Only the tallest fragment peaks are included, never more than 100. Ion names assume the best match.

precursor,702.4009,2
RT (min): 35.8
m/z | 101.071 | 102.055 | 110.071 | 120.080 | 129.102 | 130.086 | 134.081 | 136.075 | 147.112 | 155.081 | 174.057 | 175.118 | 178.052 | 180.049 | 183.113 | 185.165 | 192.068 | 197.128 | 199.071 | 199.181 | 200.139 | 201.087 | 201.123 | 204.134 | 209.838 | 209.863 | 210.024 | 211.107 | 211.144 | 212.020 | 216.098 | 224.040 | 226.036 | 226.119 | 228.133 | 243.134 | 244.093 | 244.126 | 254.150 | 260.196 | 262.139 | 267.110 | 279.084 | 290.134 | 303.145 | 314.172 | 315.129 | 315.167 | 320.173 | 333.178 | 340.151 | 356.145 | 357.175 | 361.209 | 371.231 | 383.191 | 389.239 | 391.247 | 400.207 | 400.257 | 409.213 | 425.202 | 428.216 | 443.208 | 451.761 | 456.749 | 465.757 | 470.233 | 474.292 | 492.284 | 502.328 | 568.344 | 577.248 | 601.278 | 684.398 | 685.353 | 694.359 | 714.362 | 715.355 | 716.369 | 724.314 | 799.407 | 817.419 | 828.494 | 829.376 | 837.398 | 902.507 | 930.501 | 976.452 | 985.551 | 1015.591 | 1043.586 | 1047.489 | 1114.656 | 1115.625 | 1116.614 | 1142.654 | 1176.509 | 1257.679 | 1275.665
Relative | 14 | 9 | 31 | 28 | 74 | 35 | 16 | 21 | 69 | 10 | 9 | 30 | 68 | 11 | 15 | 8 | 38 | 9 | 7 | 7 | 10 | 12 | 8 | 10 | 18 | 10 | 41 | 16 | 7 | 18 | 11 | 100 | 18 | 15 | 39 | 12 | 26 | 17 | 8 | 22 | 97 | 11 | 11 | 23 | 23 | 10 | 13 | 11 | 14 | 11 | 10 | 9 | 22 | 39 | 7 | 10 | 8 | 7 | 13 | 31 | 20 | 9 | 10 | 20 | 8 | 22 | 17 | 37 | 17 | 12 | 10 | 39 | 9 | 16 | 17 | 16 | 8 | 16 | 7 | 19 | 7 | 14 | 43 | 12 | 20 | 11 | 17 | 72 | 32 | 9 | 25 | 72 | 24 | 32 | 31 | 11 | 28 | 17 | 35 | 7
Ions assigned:
mz,ion
147.112,y_1 +K
262.139,y_2 +D
361.209,y_3 +V
474.292,y_4 +L
985.551,y_9
320.173,b_2 +YR
716.369,b_6
817.419,b_7 +T
409.213,b_7 2+
930.501,b_8 +L
465.757,b_8 2+
1043.586,b_9 +L
1142.654,b_10 +V
1257.679,b_11 +D
129.102,y_1-H2O
130.086,y_1-NH3
244.126,y_2-H2O
303.145,b_2-NH3
799.407,b_7-H2O
400.207,b_7-H2O 2+
456.749,b_8-H2O 2+
391.247,a_3
902.507,a_8
1015.591,a_9
1114.656,a_10
102.055,E immonium
136.075,Y immonium
Shortlist:
1. YRVPAETLLVDK (very strong)
Elemental formula: C64H106N16O19 | Theoretical neutral mass: 1402.7820 Da | Backbone bonds with an ion: 8 of 11 | Order not shown by the fragments: Y1-R2, P4-E6
Likely also present: INEAFDLMHEGK (2+), giving y_2 204.134, b_2 228.133, y_3 333.178, b_3 357.175, b_4 428.216, y_4 470.233, y_5 601.278, y_6 714.362, y_8 976.452, y_9 1047.489

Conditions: The sample was digested using trypsin. The data come from Q Exactive HF.